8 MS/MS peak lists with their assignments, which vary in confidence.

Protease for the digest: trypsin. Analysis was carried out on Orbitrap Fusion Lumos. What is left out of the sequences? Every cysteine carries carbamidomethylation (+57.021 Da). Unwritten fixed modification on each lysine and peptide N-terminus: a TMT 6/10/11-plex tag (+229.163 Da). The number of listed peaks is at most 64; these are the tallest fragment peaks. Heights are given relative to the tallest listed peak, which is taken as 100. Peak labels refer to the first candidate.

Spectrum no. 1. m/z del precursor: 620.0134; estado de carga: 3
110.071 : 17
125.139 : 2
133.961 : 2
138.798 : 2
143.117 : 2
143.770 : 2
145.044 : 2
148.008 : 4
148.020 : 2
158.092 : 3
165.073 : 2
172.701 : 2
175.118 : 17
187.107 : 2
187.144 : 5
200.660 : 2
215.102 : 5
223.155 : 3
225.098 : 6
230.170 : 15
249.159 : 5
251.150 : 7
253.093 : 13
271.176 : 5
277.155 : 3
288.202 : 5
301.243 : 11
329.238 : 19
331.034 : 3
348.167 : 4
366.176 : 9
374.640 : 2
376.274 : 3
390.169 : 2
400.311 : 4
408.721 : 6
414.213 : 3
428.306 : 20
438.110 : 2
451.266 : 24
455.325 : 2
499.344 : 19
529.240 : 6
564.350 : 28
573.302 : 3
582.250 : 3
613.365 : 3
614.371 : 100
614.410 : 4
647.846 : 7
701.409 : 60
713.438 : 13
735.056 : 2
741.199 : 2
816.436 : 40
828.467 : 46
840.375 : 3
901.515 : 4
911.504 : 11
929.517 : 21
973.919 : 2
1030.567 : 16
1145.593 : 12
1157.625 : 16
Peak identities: 175.12: y1 +R, 288.20: y2 +L, 451.27: y3 +Y, 564.35: y4 +L, 701.41: y5 +H, 816.44: y6 +D, 408.72: y6++, 1030.57: y8 +TL, 1145.59: y9 +D, 573.30: y9++, 329.24: b1 +V, 428.31: b2 +V, 499.34: b3 +A, 614.37: b4 +D, 713.44: b5 +V, 828.47: b6 +D, 929.52: b7 +T, 1157.63: b9 +LD, 647.85: b10++ +H, 158.09: y1-NH3, 271.18: y2-NH3, 911.50: b7-H2O, 301.24: a1, 400.31: a2, 901.52: a7, 187.11: internal DV-CO, 215.10: internal DV, 223.16: internal HL-CO, 225.10: internal DH-CO, 249.16: internal LY-CO, 251.15: internal HL, 253.09: internal DH, 277.16: internal LY, 366.18: internal LDH, 414.21: internal HLY, 529.24: internal DHLY, 110.07: immonium H, 230.17: tag ion
Peptide call: VVADVDTLDHLYLR 0.99
Intensity explained: 90%; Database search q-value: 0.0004; Observed mass: 1857.018 Da

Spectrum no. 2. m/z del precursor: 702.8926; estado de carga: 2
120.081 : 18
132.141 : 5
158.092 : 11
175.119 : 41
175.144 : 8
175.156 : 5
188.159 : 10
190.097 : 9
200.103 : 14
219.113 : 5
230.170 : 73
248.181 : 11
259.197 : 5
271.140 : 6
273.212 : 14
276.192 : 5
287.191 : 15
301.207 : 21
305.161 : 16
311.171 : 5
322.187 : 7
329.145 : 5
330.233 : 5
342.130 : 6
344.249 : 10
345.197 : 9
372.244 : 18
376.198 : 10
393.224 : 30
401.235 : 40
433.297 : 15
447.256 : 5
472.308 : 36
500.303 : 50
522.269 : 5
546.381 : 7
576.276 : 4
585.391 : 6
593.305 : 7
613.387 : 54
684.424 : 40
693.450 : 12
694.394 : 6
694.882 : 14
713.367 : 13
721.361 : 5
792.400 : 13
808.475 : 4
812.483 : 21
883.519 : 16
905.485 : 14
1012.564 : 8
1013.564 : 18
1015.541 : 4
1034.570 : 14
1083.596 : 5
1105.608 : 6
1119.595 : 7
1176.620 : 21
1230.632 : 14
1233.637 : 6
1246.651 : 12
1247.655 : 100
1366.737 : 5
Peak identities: 175.12: y1 +R, 322.19: y2 +F, 393.22: y3 +A, 522.27: y4 +E, 593.31: y5 +A, 721.36: y6 +Q, 792.40: y7 +A, 905.49: y8 +L, 287.19: b1 +G, 401.24: b2 +N, 500.30: b3 +V, 613.39: b4 +L, 684.42: b5 +A, 812.48: b6 +Q, 883.52: b7 +A, 1012.56: b8 +E, 1083.60: b9 +A, 158.09: y1-NH3, 305.16: y2-NH3, 376.20: y3-NH3, 576.28: y5-NH3, 259.20: a1, 472.31: a3, 585.39: a4, 200.10: internal AQ, 219.11: internal AF, 271.14: internal AQA, 329.15: internal QAE, 120.08: immonium F, 230.17: tag ion
Peptide call: GNVLAQAEAFR 0.99
Intensity explained: 58%; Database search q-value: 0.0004; Observed mass: 1403.771 Da

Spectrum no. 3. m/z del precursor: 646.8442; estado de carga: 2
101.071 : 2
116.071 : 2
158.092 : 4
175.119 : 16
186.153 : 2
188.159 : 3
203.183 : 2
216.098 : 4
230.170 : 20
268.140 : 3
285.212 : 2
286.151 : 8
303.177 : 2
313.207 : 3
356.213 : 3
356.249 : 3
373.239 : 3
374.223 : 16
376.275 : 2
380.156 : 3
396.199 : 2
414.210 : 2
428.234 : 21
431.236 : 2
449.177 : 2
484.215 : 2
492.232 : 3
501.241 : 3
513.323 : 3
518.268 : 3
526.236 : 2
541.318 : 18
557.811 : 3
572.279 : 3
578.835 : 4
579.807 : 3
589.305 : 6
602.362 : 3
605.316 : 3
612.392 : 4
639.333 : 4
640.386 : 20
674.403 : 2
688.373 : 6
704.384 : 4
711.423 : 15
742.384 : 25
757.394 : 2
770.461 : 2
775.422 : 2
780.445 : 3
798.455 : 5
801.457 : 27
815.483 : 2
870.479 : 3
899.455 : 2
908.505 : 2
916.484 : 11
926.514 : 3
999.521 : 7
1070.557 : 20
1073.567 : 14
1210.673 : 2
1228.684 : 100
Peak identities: 175.12: y1 +R, 303.18: y2 +Q, 431.24: y3 +Q, 518.27: y4 +S, 589.31: y5 +A, 688.37: y6 +V, 801.46: y7 +L, 916.48: y8 +D, 492.23: b2 +M[Oxidation]D, 605.32: b3 +L, 704.38: b4 +V, 775.42: b5 +A, 158.09: y1-NH3, 286.15: y2-NH3, 414.21: y3-NH3, 501.24: y4-NH3, 572.28: y5-NH3, 899.46: y8-NH3, 428.23: b2-CH4SO, 541.32: b3-CH4SO, 640.39: b4-CH4SO, 711.42: b5-CH4SO, 798.46: b6-CH4SO, 926.51: b7-CH4SO, 101.07: immonium Q, 230.17: tag ion
Peptide call: M[Oxidation]DLVASQQR 0.99
Intensity explained: 44%; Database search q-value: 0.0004; Observed mass: 1291.674 Da

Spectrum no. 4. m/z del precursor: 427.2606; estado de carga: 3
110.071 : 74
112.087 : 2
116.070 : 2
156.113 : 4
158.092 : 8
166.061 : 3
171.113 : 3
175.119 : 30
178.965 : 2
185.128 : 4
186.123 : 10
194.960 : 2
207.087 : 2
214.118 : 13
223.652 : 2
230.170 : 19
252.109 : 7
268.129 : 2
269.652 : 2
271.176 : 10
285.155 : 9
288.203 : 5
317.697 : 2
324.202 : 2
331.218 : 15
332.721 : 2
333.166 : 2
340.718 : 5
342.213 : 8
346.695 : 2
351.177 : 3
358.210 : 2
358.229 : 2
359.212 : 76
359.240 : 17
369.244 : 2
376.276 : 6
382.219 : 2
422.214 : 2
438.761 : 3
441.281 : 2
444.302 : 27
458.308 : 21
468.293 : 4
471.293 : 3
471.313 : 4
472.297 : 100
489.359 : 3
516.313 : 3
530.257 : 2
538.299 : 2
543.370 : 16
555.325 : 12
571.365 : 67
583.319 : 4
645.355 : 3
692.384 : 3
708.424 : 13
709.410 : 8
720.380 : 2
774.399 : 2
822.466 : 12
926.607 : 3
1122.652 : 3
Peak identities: 175.12: y1 +R, 288.20: y2 +L, 359.24: y3 +A, 458.31: y4 +V, 709.41: y6 +HN, 359.21: b1 +E, 472.30: b2 +L, 571.37: b3 +V, 708.42: b4 +H, 822.47: b5 +N, 158.09: y1-NH3, 271.18: y2-NH3, 342.21: y3-NH3, 441.28: y4-NH3, 555.33: y5-NH3, 692.38: y6-NH3, 346.70: y6-NH3++, 331.22: a1, 444.30: a2, 543.37: a3, 171.11: internal VA, 185.13: internal AL, 186.12: internal NV-CO, 214.12: internal NV, 252.11: internal HN, 285.16: internal NVA, 351.18: internal VHN, 422.21: internal HNVA, 110.07: immonium H, 112.09: immonium R-NH3, 230.17: tag ion
Peptide call: ELVHNVALR 0.99
Intensity explained: 87%; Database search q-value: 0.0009; Observed mass: 1278.760 Da

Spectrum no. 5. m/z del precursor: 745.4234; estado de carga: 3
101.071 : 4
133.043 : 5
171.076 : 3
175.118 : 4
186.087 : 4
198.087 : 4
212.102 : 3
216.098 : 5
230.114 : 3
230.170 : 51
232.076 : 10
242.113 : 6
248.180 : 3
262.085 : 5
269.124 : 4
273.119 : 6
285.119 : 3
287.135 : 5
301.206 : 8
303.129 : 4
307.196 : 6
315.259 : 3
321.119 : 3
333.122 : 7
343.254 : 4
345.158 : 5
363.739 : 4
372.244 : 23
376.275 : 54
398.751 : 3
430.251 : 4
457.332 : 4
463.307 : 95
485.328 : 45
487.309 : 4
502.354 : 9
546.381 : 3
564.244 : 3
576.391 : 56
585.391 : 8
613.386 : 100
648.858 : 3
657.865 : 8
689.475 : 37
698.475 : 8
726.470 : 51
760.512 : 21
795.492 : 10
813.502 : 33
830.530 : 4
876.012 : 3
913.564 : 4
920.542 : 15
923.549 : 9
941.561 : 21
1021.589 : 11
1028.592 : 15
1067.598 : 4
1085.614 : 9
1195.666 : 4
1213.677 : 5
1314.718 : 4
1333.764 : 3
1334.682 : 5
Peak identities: 376.28: y1 +K, 463.31: y2 +S, 576.39: y3 +L, 689.48: y4 +L, 760.51: y5 +A, 920.54: y6 +C, 1021.59: y7 +T, 301.21: b1 +A, 372.24: b2 +A, 485.33: b3 +L, 613.39: b4 +Q, 726.47: b5 +I, 813.50: b6 +S, 941.56: b7 +Q, 1028.59: b8 +S, 1085.61: b9 +G, 1213.68: b10 +Q, 1314.72: b11 +T, 795.49: b6-H2O, 923.55: b7-H2O, 1067.60: b9-H2O, 1195.67: b10-H2O, 457.33: a3, 585.39: a4, 698.48: a5, 913.56: a7, 186.09: internal GQ, 198.09: internal SQ-H2O, 212.10: internal QT-H2O, 216.10: internal SQ, 230.11: internal QT, 232.08: internal CA, 262.09: internal TC, 269.12: internal GQT-H2O, 273.12: internal QSG, 285.12: internal SQS-H2O, 287.14: internal GQT, 303.13: internal SQS, 333.12: internal TCA, 345.16: internal CAL, 101.07: immonium Q, 133.04: immonium C(cam), 230.17: tag ion
Peptide call: AALQISQSGQTCALLSK 0.99
Intensity explained: 90%; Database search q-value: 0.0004; Observed mass: 2233.248 Da

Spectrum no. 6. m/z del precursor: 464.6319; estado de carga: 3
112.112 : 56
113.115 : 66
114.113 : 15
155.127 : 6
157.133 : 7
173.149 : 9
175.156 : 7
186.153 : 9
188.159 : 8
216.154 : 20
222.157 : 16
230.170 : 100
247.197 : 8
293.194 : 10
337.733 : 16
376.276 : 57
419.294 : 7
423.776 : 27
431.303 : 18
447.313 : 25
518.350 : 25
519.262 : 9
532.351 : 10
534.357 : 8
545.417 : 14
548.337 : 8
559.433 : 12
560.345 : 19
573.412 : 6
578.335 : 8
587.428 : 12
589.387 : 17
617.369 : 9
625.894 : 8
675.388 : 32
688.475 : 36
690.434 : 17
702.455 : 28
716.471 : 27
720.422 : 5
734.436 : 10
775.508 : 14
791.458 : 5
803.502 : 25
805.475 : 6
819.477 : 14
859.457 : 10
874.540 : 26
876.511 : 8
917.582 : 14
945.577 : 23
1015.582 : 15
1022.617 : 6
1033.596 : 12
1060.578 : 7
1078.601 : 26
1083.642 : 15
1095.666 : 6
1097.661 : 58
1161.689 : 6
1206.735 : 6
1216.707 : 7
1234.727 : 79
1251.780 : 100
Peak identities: 376.28: y1 +K, 447.31: y2 +A, 518.35: y3 +A, 587.43: b1 +K, 337.73: b2++ +S, 874.54: b4 +AE, 945.58: b5 +A, 559.43: a1, 917.58: a5, 230.17: tag ion
Peptide call: KSAEAAK 0.55 or KETGAAK 0.15
More than one sequence is compatible with the scan.
Observed mass: 1390.874 Da

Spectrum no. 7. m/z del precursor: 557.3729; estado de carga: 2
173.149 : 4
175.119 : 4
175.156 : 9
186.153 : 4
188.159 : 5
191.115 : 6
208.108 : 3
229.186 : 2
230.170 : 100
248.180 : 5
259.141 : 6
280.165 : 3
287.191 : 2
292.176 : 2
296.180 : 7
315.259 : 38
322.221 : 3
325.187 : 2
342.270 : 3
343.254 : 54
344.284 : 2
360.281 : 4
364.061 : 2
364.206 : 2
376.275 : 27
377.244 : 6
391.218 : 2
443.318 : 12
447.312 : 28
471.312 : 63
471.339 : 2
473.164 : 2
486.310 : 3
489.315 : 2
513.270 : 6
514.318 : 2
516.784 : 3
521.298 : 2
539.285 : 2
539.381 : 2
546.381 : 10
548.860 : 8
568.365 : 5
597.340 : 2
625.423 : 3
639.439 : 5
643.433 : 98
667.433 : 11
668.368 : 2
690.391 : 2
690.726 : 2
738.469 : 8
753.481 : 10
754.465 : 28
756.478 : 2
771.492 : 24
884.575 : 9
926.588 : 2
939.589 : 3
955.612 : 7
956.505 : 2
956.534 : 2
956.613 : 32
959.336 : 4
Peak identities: 376.28: y1 +K, 447.31: y2 +A, 546.38: y3 +V, 643.43: y4 +P, 322.22: y4++, 287.19: b1 +G, 471.31: b3 +AI, 568.37: b4 +P, 667.43: b5 +V, 738.47: b6 +A, 625.42: y4-H2O, 443.32: a3, 639.44: a5, 548.86: precursor-NH3++, 230.17: tag ion
Peptide call: GAIPVAK 0.55
Observed mass: 1112.731 Da

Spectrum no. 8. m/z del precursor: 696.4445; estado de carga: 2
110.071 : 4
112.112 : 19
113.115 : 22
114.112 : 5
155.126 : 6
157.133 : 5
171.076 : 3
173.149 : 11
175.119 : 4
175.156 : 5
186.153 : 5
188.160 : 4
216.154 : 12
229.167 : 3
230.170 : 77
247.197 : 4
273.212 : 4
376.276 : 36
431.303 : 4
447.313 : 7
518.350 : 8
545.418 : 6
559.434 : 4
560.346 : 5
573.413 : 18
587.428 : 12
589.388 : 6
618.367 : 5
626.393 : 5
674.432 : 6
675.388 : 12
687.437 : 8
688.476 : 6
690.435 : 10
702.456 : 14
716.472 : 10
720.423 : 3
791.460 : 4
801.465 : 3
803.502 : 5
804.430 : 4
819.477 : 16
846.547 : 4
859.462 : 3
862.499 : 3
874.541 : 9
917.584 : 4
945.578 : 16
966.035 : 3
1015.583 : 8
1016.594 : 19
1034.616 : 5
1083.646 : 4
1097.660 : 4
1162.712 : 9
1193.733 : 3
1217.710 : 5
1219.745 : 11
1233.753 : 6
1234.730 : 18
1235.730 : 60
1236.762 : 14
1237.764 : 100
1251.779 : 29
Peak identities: 376.28: y1 +K, 447.31: y2 +A, 518.35: y3 +A, 587.43: b1 +K, 716.47: b2 +E, 874.54: b4 +TG, 945.58: b5 +A, 559.43: a1, 688.48: a2, 846.55: a4, 917.58: a5, 687.44: precursor-H2O++, 230.17: tag ion
Peptide call: KETGAAK 0.40
Observed mass: 1390.874 Da